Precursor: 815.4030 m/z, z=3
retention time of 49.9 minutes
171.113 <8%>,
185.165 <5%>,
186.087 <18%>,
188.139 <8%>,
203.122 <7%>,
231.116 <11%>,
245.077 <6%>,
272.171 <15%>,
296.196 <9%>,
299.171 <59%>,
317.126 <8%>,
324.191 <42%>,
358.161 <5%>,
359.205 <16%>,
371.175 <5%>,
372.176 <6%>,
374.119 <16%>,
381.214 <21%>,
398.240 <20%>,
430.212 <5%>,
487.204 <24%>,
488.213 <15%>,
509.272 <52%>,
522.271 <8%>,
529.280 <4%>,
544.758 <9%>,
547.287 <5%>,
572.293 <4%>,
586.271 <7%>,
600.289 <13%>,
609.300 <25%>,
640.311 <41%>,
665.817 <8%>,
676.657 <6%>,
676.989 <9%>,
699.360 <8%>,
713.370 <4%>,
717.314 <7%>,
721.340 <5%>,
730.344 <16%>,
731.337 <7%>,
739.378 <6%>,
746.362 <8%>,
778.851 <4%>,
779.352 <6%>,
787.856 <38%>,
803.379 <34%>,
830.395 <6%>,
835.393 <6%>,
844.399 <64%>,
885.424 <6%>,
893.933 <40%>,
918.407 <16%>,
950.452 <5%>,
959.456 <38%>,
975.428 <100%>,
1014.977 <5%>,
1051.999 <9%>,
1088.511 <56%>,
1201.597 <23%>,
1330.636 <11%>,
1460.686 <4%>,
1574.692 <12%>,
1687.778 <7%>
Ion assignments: y2+ (272.171) | y3+ (359.205) | y4+ (522.271) | y5+ (609.300) | y6+ (746.362) | y7+ (803.379) | y8+ (918.407) | y9+ (975.428) | y9++ (488.213) | y10+ (1088.511) | y10++ (544.758) | y11+ (1201.597) | y12+ (1330.636) | y12++ (665.817) | y13++ (730.344) | y14+ (1574.692) | y14++ (787.856) | y15+ (1687.778) | y15++ (844.399) | y16++ (893.933) | y17++ (959.456) | y19++ (1051.999) | b4+ (398.240) | y13-H2O++ (721.340) | y14-H2O++ (778.851) | y14-NH3++ (779.352) | y15-H2O++ (835.393) | y16-NH3++ (885.424) | y17-H2O++ (950.452) | y18-NH3++ (1014.977) | b3-NH3+ (324.191) | b4-NH3+ (381.214) | b5-NH3+ (509.272) | b6-NH3+ (640.311) | b7-NH3+ (739.378) | internal LG (171.113) | internal GQ (186.087) | internal MV-CO (203.122) | internal MV (231.116) | internal DE (245.077) | internal LGQ (299.171) | internal GQM (317.126) | internal IDE (358.161) | internal EEL (372.176) | internal DEE (374.119) | internal LGQM (430.212) | internal IDEE (487.204)
Top candidate: QVLGQMVIDEELLGDGHSYSPR as its M+1 isotope [strong, 90%]
Intensity explained: 90% | Bonds covered: 18 of 21 | Protein match: Proteasome subunit beta type-4 (PSMB4, P28070) | Residues: 110-131 | Taxon: Homo sapiens | Neutral mass: 2443.187 Da (M+1 peak)

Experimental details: Species of origin: Homo sapiens. Sample conditions: run type: fraction series; strain: Hep3B; material: cells; health: hepatocellular carcinoma; method: Q Exactive, data-dependent LC-MS/MS; fraction: fraction 5. The fragmentation method was HCD.